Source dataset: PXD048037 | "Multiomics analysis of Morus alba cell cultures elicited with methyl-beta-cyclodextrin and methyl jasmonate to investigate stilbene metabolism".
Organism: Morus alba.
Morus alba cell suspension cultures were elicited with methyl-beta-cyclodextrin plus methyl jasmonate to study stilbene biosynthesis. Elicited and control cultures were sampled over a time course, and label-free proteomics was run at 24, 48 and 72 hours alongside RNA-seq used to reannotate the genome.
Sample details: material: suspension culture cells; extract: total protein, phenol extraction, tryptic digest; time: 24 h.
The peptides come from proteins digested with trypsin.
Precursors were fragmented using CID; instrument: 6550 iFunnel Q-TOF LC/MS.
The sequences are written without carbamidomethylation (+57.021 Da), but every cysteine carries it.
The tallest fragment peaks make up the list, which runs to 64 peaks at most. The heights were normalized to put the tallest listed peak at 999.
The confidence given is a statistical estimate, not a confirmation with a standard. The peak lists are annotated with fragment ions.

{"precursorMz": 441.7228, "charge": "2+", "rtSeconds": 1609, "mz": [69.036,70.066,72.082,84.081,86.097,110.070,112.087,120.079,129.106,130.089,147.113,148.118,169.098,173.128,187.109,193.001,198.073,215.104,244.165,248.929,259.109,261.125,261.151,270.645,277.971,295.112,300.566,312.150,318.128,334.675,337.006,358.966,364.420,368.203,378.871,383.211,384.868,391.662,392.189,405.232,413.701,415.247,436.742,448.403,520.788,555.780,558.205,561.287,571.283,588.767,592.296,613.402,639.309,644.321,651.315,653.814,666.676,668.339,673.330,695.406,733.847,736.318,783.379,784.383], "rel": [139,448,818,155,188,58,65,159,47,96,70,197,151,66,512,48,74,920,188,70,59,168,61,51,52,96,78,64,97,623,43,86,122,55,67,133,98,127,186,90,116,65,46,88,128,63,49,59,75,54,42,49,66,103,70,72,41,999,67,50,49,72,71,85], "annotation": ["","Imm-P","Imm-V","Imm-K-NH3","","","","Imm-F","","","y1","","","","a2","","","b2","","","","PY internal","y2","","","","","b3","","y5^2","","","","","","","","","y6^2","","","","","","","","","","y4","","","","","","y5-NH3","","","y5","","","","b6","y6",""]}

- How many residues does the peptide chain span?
  The peptide has 7 residues.

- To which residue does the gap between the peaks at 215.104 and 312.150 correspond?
  Gap of 97.046 observed, consistent with residue mass 97.053 for proline (P).

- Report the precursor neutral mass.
  The m/z less the proton mass (1.00728), all multiplied by 2, is 881.431 Da.

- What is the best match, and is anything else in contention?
  VDPYFNK
Chance of being right: 0.85

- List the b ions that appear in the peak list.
  b2, b3 and b6.

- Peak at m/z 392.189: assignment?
  m/z 392.189 is labelled y6^2, which refers to the last 6 residues (DPYFNK), charge 2+.

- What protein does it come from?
  UDP-arabinopyranose mutase (L484_026453, W9QNZ0, Morus notabilis), residues 324 to 330.

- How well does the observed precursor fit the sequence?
  Calc. m/z 441.7214, error +3.1 ppm.